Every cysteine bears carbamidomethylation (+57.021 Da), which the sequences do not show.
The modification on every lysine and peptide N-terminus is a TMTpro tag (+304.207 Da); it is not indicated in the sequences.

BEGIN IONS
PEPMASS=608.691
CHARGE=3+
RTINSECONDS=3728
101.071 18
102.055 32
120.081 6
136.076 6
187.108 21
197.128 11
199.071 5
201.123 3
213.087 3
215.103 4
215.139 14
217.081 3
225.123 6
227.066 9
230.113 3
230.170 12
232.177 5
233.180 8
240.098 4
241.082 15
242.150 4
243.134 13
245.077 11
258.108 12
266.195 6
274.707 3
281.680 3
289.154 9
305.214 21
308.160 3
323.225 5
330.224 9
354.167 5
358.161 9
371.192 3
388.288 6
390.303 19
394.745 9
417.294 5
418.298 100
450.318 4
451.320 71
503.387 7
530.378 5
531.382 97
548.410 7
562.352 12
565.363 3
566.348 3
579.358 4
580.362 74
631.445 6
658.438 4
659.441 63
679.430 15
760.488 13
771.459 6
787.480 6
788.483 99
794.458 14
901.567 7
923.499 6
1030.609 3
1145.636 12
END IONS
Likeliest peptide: LIQELEDVEK [0.99]
Chemical formula: C69[13C]14H140N14[15N]4O26
Theoretical neutral mass: 1823.0537 Da
Matched intensity: 83%
Bonds covered: 9 of 9
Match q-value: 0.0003
From protein: Beclin-1 (BECN1, Q14457)
Order taken from the database: none
Marked peaks:
101.071 → immonium Q
102.055 → immonium E
187.108 → DV-28 internal
215.103 → DV internal
215.139 → EL-28 internal
217.081 → ED-28 internal
225.123 → EL-18 internal
227.066 → ED-18 internal
230.113 → QE-28 internal
240.098 → QE-18 internal
242.150 → IQ internal
243.134 → EL internal
245.077 → ED internal
258.108 → QE internal
281.680 → y2-18^2
305.214 → whole tag
358.161 → LED internal
371.192 → IQE internal
390.303 → a1
418.298 → b1
451.320 → y1
503.387 → a2
531.382 → b2
562.352 → y2-18
580.362 → y2
631.445 → a3
659.441 → b3
679.430 → y3
760.488 → a4
771.459 → b4-17
788.483 → b4
794.458 → y4
901.567 → b5
923.499 → y5
1030.609 → b6
1145.636 → b7

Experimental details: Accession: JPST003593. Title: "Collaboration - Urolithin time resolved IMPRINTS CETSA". The sample derives from Homo sapiens. Peptides were generated by digestion with trypsin. Measured on Q Exactive (HCD).